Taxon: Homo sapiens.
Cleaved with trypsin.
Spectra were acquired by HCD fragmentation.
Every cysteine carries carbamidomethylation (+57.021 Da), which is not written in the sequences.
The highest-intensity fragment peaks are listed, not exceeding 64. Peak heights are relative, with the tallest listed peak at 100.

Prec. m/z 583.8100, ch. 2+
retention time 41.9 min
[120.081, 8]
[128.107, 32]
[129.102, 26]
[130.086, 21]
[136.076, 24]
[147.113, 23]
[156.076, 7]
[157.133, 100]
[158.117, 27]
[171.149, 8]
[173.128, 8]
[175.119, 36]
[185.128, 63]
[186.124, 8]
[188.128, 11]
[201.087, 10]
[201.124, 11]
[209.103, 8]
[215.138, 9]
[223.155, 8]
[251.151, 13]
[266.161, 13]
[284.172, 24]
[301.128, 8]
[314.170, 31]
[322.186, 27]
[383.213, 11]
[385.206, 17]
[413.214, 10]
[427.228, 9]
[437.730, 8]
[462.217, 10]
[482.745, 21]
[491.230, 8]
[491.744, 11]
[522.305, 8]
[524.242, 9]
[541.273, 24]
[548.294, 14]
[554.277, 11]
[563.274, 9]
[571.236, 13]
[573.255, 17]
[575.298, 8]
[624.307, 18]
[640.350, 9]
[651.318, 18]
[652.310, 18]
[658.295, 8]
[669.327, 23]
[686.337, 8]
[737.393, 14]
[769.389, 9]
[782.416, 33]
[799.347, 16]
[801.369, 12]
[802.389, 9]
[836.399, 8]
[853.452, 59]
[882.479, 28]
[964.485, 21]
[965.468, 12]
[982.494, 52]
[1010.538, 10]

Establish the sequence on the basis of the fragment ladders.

Precursor at m/z 583.8100 and 2+, hence neutral mass 1165.605 Da.

The y series goes from the C-terminus, and its starting value is water plus a proton (19.018):
y1 147.113: +128.095 = K
y2 284.172: +137.059 = H
y3 413.214: +129.042 = E
y4 541.273: +128.059 = Q
y5 669.327: +128.054 = Q
y6 782.416: +113.089 = L/I
y7 853.452: +71.036 = A
y8 982.494: +129.042 = possibly E
Step from the last y ion to MH+: 184.12 = a mass that would fit A + L/I

b ions: N-terminus first, starting mass one proton (1.007):
b2 185.128: +184.121 = a mass that would fit A + L/I
b3 314.170: +129.042 = possibly E
b4 385.206: +71.036 = A

Partial sequence: <184.121><129.042>ALQQEHK. Mass does not tell L from I, so L stands for either.

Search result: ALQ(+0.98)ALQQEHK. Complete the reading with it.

Gap 184.121 -> AL (184.121)
Gap 129.042 -> Q(+0.98) (129.043)
Calculated mass 1165.609 Da; observed 1165.605 Da.

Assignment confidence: secure
Peaks accounted for:
- a(2), 157.133
- b(2), 185.128
- y(7), 853.452
- y(8), 982.494
- y(6), 782.416
- b(3), 314.170
- y(1)-H2O, 129.102
- y(2), 284.172
- y(4), 541.273
- y(5), 669.327
- y(1), 147.113
- y(8)-H2O, 964.485
- y(1)-NH3, 130.086
- y(8)-H2O 2+, 482.745
- y(5)-NH3, 652.310
- y(5)-H2O, 651.318
- b(4), 385.206
- y(9) 2+, 548.294
- y(2)-H2O, 266.161
- y(8)-NH3, 965.468
- y(3), 413.214
- Q(+0.98)A internal, 201.087
- y(4)-NH3, 524.242
- y(7) 2+, 427.228
- precursor-NH3 2+, 575.298